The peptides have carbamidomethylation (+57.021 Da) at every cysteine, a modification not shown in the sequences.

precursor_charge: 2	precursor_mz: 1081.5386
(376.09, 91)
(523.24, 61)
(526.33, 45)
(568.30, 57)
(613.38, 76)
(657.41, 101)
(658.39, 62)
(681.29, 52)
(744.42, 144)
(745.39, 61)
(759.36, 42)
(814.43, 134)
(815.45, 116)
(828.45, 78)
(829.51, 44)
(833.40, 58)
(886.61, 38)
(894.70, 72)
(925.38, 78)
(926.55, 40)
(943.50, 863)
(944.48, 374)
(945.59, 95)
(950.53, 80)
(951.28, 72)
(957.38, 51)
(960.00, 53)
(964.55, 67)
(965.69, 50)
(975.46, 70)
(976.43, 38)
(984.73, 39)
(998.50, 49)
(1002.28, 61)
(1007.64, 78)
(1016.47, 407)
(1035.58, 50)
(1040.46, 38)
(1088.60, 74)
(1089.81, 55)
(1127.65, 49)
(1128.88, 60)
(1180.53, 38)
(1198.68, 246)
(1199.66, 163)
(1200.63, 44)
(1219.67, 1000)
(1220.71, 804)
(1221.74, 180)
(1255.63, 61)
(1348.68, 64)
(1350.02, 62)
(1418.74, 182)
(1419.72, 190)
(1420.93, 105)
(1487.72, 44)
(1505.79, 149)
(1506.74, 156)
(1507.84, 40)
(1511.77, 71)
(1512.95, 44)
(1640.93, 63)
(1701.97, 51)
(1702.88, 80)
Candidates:
  DFLFKYEPSAGYSPVSEIL (99%)
Chemical formula: C103H148N20O31
Theoretical neutral mass: 2161.0619 Da
Share of listed intensity explained: 73%
Bond coverage: 13 of 18
Taxon: Schizosaccharomyces pombe
Measured neutral mass: 2161.063 Da
Order not fixed by the main ion series: D1-L3, P14-V15, S16-I18
Peak identities:
657.41,y6
744.42,y7
964.55,y9
1035.58,y10
1219.67,y12
1348.68,y13
1511.77,y14
376.09,b3
523.24,b4
814.43,b6
943.50,b7
1040.46,b8
1127.65,b9
1198.68,b10
1255.63,b11
1418.74,b12
1505.79,b13
1701.97,b15
1016.47,b18^2+
925.38,b7-18
1180.53,b10-18
1487.72,b13-18
950.53,y17^2+ or b17-18^2+
745.39,y7 13C
944.48,b7 13C
965.69,y9 13C
1199.66,b10 13C
1220.71,y12 13C
1419.72,b12 13C
1506.74,b13 13C
1512.95,y14 13C

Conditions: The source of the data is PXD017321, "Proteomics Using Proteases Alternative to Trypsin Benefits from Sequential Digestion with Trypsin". The sample derives from Schizosaccharomyces pombe OY26. Sample conditions: strain: oy26; material: whole cell lysate; extract: in-gel digest with AspN. Protein digestion was performed with Asp-N. For these measurements the instrument was LTQ Orbitrap Elite and fragmentation was done by CID. Expect fragment mass errors of up to 0.5 m/z.